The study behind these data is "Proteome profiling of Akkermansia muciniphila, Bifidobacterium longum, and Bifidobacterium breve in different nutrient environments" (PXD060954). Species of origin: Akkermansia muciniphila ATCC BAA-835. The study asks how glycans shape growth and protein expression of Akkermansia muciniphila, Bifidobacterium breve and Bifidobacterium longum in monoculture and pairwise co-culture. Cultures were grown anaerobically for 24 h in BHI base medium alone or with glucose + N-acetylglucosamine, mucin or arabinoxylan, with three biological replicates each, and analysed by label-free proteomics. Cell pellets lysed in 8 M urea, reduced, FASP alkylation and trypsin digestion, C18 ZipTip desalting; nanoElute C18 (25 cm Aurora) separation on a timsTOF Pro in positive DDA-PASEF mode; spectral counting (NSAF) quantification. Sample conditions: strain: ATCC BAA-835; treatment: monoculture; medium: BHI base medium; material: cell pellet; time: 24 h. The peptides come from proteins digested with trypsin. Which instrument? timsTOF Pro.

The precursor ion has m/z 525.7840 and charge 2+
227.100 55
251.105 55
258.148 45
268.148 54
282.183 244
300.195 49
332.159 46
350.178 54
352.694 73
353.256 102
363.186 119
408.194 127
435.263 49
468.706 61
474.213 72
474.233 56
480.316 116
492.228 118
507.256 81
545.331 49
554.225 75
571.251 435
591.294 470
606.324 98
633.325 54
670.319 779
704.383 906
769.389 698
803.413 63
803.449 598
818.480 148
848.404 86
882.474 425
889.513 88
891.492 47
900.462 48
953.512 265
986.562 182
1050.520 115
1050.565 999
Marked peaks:
| m/z | ion |
|---|---|
| 1050.57 | p |
| 670.32 | y5 |
| 769.39 | y6 |
| 571.25 | y4 |
| 882.47 | y7 |
| 953.51 | y8 |
| 282.18 | b3 |
| 818.48 | y7-64 |
| 408.19 | y3 |
| 480.32 | b5 |
| 606.32 | y5-64 |
| 889.51 | y8-64 |
| 507.26 | y4-64 |
| 554.23 | y4-17 |
Leading candidate: PAIVVYM[+15.9949]NK
Match probability: 0.99
Elemental formula: C48H79N11O13S; Share of listed intensity explained: 56%; Bond coverage: 6 of 8; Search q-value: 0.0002; From protein: Elongation factor Tu (tuf, B2UQY9); Species: Akkermansia muciniphila; Specificity: one end was not made by the enzyme; Residues the ladder does not order: M7-K9